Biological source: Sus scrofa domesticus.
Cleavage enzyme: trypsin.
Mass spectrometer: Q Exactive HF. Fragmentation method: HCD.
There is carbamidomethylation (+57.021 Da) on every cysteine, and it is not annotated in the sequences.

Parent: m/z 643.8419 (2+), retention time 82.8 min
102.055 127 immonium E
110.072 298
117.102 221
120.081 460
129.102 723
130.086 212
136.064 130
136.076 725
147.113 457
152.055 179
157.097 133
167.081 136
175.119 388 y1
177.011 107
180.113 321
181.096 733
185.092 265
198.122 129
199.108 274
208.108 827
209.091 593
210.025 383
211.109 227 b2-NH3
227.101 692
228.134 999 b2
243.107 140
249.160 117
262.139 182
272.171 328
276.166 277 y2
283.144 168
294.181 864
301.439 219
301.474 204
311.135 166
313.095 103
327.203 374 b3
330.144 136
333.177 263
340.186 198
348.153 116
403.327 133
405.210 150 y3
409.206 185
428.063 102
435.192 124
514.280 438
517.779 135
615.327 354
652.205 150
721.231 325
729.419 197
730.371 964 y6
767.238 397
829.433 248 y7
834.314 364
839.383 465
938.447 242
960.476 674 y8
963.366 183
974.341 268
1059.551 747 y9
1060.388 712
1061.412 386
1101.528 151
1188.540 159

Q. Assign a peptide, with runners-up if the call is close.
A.
* VQVMVPEVETR	0.99

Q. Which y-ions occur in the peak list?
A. y1, y2, y3, y6, y7, y8 and y9.

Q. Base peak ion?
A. The m/z 228.134 peak is b2, meaning the first 2 residues (VQ), charge 1+.